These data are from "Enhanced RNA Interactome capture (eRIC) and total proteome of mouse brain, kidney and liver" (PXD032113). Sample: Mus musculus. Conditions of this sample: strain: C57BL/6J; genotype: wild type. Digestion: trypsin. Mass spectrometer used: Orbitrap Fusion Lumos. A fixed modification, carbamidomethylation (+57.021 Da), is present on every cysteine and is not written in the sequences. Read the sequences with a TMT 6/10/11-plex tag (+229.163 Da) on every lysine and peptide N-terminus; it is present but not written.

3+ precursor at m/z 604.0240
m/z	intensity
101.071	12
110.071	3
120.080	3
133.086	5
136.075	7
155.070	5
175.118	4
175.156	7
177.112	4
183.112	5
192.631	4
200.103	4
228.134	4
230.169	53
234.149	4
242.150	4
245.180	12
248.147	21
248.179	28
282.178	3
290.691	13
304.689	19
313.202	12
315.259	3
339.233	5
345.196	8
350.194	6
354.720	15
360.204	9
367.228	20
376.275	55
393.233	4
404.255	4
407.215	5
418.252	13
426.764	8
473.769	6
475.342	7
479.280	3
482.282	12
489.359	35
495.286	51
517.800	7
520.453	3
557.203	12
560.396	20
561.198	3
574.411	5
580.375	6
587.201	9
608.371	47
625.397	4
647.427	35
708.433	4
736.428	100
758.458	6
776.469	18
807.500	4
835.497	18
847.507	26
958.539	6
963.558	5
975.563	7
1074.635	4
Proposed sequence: HQLQVQAESALK
Chance of being right: 99%
Not ruled out: none found
PTMs: only the fixed ones | Chemical formula: C74[13C]8H138N20[15N]2O23 | Precursor mass error: -0.7 ppm | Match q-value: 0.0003 | Precursor neutral mass: 1809.050 Da | Order not shown by the fragments: none
Explained peaks: 101.071 is immonium Q, 110.071 is immonium H, 200.103 is internal-QA, 228.134 is internal-QV, 230.169 is cleaved tag, 242.150 is internal-QL, 245.180 is y2++, 248.147 is b2++, 304.689 is b3++, 339.233 is a1+, 360.204 is b4-NH3++, 367.228 is b1+, 376.275 is y1+, 418.252 is b5++, 473.769 is b6-NH3++, 479.280 is y7-H2O++, 482.282 is b6++, 489.359 is y2+, 495.286 is b2+, 517.800 is b7++, 560.396 is y3+, 580.375 is a3+, 608.371 is b3+, 647.427 is y4+, 708.433 is a4+, 736.428 is b4+, 758.458 is y5-H2O+, 776.469 is y5+, 807.500 is a5+, 835.497 is b5+, 847.507 is y6+, 958.539 is y7-NH3+, 963.558 is b6+, 975.563 is y7+, 1074.635 is y8+